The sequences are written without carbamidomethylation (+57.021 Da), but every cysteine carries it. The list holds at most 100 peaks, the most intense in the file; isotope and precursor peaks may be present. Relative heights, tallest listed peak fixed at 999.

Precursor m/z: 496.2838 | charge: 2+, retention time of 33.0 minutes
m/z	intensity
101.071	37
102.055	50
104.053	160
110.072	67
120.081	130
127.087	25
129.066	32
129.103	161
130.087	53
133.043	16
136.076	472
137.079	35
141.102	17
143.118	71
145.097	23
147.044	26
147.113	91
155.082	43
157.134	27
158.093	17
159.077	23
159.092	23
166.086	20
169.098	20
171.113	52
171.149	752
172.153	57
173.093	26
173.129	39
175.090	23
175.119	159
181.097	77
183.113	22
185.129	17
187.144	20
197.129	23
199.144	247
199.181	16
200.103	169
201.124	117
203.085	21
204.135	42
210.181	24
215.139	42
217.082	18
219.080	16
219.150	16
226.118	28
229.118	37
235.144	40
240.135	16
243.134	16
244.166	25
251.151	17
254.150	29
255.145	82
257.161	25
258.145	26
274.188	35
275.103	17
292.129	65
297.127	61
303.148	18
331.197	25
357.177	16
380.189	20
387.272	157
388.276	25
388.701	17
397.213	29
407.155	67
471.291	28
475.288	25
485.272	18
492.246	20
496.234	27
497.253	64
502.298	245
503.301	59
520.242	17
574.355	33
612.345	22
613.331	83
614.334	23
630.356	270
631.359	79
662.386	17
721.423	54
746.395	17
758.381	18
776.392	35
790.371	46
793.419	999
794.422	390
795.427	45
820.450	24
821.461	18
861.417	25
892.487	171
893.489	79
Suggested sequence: VVYQDIVR
Chance of being right: 99%
Mods: none; Elemental formula: C45H74N12O13; Theoretical neutral mass: 990.5498 Da; Precursor mass error: +3.2 ppm; Bond coverage: 7 of 7; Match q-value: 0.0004; Measured neutral mass: 990.553 Da
Labelled peaks: 175.119 y1, 274.188 y2, 387.272 y3, 502.298 y4, 630.356 y5, 793.419 y6, 397.213 y6 2+, 892.487 y7, 199.144 b2, 158.093 y1-NH3, 257.161 y2-NH3, 485.272 y4-NH3, 612.345 y5-H2O, 613.331 y5-NH3, 776.392 y6-NH3, 388.701 y6-NH3 2+, 171.149 a2, 201.124 internal DI-CO, 229.118 internal DI, 292.129 internal YQ, 357.177 internal QDI, 407.155 internal YQD, 520.242 internal YQDI, 101.071 immonium Q, 136.076 immonium Y, 137.079 immonium Y iso1, 172.153 a2 iso1, 388.276 y3 iso1, 503.301 y4 iso1, 614.334 y5-NH3 iso1, 631.359 y5 iso1, 794.422 y6 iso1, 795.427 y6 iso2, 893.489 y7 iso1

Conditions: Sample organism: Actinia fragacea. Protease used: trypsin. Acquired on Q Exactive HF with HCD.